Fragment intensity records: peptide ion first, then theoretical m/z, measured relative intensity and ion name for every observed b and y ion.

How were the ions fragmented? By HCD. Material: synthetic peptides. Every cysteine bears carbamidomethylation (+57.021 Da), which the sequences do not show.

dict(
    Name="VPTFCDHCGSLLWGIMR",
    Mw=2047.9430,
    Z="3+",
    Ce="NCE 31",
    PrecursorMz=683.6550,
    peakList=[(175.119, 90, "y1"), (197.128, 26, "b2"), (298.176, 6, "b3"), (306.159, 22, "y2"), (331.676, 10, "y5^2"), (476.265, 34, "y4"), (581.226, 3, "b10^2"), (605.275, 6, "b5"), (637.768, 9, "b11^2"), (662.344, 100, "y5"), (665.331, 15, "y11^2"), (694.310, 6, "b12^2"), (722.845, 9, "y12^2"), (775.428, 35, "y6"), (857.361, 2, "b7"), (876.394, 54, "y14^2"), (926.918, 20, "y15^2"), (975.445, 29, "y16^2"), (975.544, 4, "y8"), (1032.566, 12, "y9"), (1192.597, 13, "y10"), (1329.656, 1, "y11"), (1444.682, 5, "y12")]
)

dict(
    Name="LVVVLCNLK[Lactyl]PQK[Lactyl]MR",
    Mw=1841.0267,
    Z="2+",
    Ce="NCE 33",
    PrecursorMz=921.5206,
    peakList=[(175.119, 18, "y1"), (213.160, 47, "b2"), (306.159, 6, "y2"), (312.228, 42, "b3"), (411.297, 13, "b4"), (506.276, 3, "y3"), (524.381, 2, "b5"), (634.334, 2, "y4"), (731.387, 100, "y5"), (931.503, 35, "y6"), (1044.587, 13, "y7"), (1158.630, 28, "y8")]
)

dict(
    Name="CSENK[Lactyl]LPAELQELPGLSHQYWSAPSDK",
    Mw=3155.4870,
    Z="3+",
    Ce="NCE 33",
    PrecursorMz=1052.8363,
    peakList=[(147.113, 29, "y1"), (262.140, 9, "y2"), (446.225, 100, "y4"), (517.262, 21, "y5"), (604.294, 22, "y6"), (786.876, 10, "y14^2"), (790.373, 21, "y7"), (953.436, 18, "y8"), (1081.495, 23, "y9"), (1101.488, 12, "b9"), (1128.550, 27, "y20^2"), (1177.077, 19, "y21^2"), (1218.554, 10, "y10"), (1305.586, 14, "y11"), (1572.744, 74, "y14")]
)

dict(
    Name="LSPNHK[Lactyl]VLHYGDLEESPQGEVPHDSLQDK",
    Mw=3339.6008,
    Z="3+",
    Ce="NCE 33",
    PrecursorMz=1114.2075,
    peakList=[(147.113, 3, "y1"), (201.123, 7, "b2"), (262.140, 9, "y2"), (390.198, 7, "y3"), (421.704, 5, "y7^2"), (470.230, 9, "y8^2"), (503.282, 4, "y4"), (549.278, 12, "b5"), (549.806, 10, "b9^2"), (590.314, 15, "y5"), (659.849, 7, "b11^2"), (705.341, 10, "y6"), (717.362, 13, "b12^2"), (725.352, 21, "y13^2"), (768.868, 7, "y14^2"), (773.904, 4, "b13^2"), (838.426, 16, "b14^2"), (848.462, 18, "b7"), (902.947, 14, "b15^2"), (939.453, 100, "y8"), (946.463, 12, "b16^2"), (961.547, 8, "b8"), (1038.521, 13, "y9"), (1098.605, 14, "b9"), (1152.051, 11, "b20^2"), (1201.585, 6, "b21^2"), (1224.585, 20, "y11"), (1433.717, 6, "b12"), (1449.697, 32, "y13"), (1536.729, 6, "y14"), (1891.918, 5, "b16")]
)

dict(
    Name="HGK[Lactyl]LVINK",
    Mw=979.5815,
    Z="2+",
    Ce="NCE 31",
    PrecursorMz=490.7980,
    peakList=[(147.113, 59, "y1"), (195.088, 26, "b2"), (254.648, 5, "b4^2"), (261.156, 66, "y2"), (304.182, 16, "b5^2"), (360.724, 1, "b6^2"), (374.240, 25, "y3"), (395.204, 29, "b3"), (508.288, 40, "b4"), (586.392, 3, "y5"), (607.356, 100, "b5"), (720.440, 46, "b6"), (786.508, 8, "y6"), (834.483, 14, "b7"), (843.530, 29, "y7")]
)

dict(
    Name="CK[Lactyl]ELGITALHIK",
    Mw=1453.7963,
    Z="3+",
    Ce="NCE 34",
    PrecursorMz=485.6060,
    peakList=[(147.113, 30, "y1"), (199.132, 1, "y3^2"), (255.674, 3, "y4^2"), (260.197, 17, "y2"), (291.192, 6, "y5^2"), (330.655, 4, "b5^2"), (341.716, 20, "y6^2"), (397.256, 40, "y3"), (398.258, 9, "y7^2"), (510.340, 47, "y4"), (581.377, 59, "y5"), (654.853, 4, "b11^2"), (660.302, 14, "b5"), (682.425, 100, "y6"), (795.509, 4, "y7"), (852.530, 6, "y8"), (945.471, 1, "b8"), (965.614, 1, "y9")]
)

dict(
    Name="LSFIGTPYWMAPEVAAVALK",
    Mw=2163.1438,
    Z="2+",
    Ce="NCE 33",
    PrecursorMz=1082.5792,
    peakList=[(147.113, 26, "y1"), (201.123, 41, "b2"), (260.197, 19, "y2"), (331.234, 19, "y3"), (348.192, 29, "b3"), (430.302, 23, "y4"), (501.340, 21, "y5"), (897.540, 100, "y9"), (968.578, 54, "y10"), (1099.618, 38, "y11"), (1285.697, 22, "y12"), (1448.761, 13, "y13"), (1545.813, 57, "y14")]
)

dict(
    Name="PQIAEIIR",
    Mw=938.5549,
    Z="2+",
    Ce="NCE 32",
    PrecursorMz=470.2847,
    peakList=[(175.119, 40, "y1"), (226.119, 97, "b2"), (288.203, 5, "y2"), (301.187, 8, "y5^2"), (339.203, 11, "b3"), (401.287, 11, "y3"), (410.240, 2, "b4"), (530.330, 9, "y4"), (539.282, 2, "b5"), (601.367, 54, "y5"), (652.366, 1, "b6"), (714.451, 100, "y6"), (842.509, 45, "y7")]
)

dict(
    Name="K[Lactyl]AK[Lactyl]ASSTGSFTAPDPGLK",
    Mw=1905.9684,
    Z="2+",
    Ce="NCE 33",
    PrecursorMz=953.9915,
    peakList=[(147.113, 12, "y1"), (260.197, 2, "y2"), (272.160, 19, "b2"), (317.218, 3, "y3"), (414.271, 100, "y4"), (472.277, 56, "b3"), (543.314, 7, "b4"), (626.351, 31, "y6"), (630.346, 1, "b5"), (697.388, 9, "y7"), (798.436, 7, "y8"), (875.447, 2, "b8"), (945.504, 5, "y9"), (1032.536, 4, "y10"), (1089.557, 12, "y11"), (1190.605, 7, "y12"), (1277.637, 9, "y13"), (1364.669, 13, "y14"), (1435.706, 12, "y15"), (1635.822, 4, "y16")]
)

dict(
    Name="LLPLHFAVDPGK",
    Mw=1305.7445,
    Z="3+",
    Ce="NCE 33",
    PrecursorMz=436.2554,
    peakList=[(147.113, 16, "y1"), (204.134, 23, "y2"), (227.175, 9, "b2"), (301.187, 100, "y3"), (416.214, 4, "y4"), (435.727, 6, "y8^2"), (515.282, 1, "y5"), (540.795, 2, "y10^2"), (586.320, 6, "y6"), (733.388, 10, "y7"), (870.447, 8, "y8")]
)

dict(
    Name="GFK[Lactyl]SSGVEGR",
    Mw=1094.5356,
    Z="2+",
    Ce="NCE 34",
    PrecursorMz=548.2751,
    peakList=[(175.119, 100, "y1"), (205.097, 8, "b2"), (232.140, 32, "y2"), (290.142, 3, "b5^2"), (361.183, 5, "y3"), (405.213, 19, "b3"), (446.230, 4, "y8^2"), (460.251, 2, "y4"), (461.219, 6, "b9^2"), (492.245, 2, "b4"), (517.273, 12, "y5"), (519.764, 1, "y9^2"), (604.305, 34, "y6"), (691.337, 93, "y7"), (891.453, 33, "y8")]
)

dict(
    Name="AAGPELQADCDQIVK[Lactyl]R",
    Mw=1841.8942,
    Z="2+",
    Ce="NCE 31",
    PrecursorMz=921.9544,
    peakList=[(143.081, 23, "b2"), (175.119, 100, "y1"), (200.103, 19, "b3"), (297.156, 9, "b4"), (375.235, 84, "y2"), (426.198, 45, "b5"), (474.303, 78, "y3"), (539.282, 47, "b6"), (587.388, 27, "y4"), (588.788, 5, "y9^2"), (652.817, 4, "y10^2"), (667.341, 28, "b7"), (715.446, 60, "y5"), (738.378, 4, "b8"), (773.880, 2, "y12^2"), (830.473, 44, "y6"), (850.917, 38, "y14^2"), (853.405, 7, "b9")]
)

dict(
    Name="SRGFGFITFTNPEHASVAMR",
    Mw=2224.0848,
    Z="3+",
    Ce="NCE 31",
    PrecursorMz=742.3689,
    peakList=[(175.119, 64, "y1"), (253.130, 9, "b5^2"), (301.162, 5, "b3"), (306.159, 14, "y2"), (326.664, 1, "b6^2"), (377.197, 17, "y3"), (383.206, 19, "b7^2"), (386.200, 49, "y7^2"), (433.730, 6, "b8^2"), (448.230, 2, "b4"), (450.721, 6, "y8^2"), (476.265, 11, "y4"), (499.248, 83, "y9^2"), (505.252, 7, "b5"), (507.264, 2, "b9^2"), (556.269, 14, "y10^2"), (557.788, 19, "b10^2"), (563.297, 54, "y5"), (606.793, 22, "y11^2"), (634.334, 72, "y6"), (652.320, 37, "b6"), (663.336, 1, "b12^2"), (680.327, 7, "y12^2"), (765.404, 41, "b7"), (771.393, 72, "y7"), (796.386, 13, "b14^2"), (866.452, 48, "b8"), (875.421, 1, "b16^2"), (900.436, 30, "y8"), (924.955, 4, "b17^2"), (997.488, 100, "y9"), (1013.520, 32, "b9"), (1069.534, 6, "y19^2"), (1111.531, 15, "y10"), (1114.568, 32, "b10"), (1212.579, 14, "y11"), (1228.611, 37, "b11"), (1359.647, 6, "y12"), (1454.706, 16, "b13"), (1460.695, 5, "y13")]
)

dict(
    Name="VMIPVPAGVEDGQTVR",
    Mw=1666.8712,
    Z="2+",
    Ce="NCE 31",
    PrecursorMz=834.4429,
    peakList=[(175.119, 16, "y1"), (231.116, 86, "b2"), (274.187, 1, "y2"), (344.200, 12, "b3"), (375.235, 2, "y3"), (441.253, 9, "b4"), (503.294, 1, "y4"), (516.259, 1, "y10^2"), (540.321, 4, "b5"), (560.315, 27, "y5"), (564.786, 100, "y11^2"), (614.320, 1, "y12^2"), (662.846, 5, "y13^2"), (675.342, 11, "y6"), (708.411, 1, "b7"), (719.388, 5, "y14^2"), (804.385, 13, "y7"), (903.453, 10, "y8"), (960.474, 21, "y9"), (1031.512, 8, "y10"), (1128.564, 97, "y11"), (1227.633, 4, "y12"), (1293.651, 1, "b13"), (1324.686, 51, "y13"), (1437.770, 1, "y14"), (1493.767, 1, "b15")]
)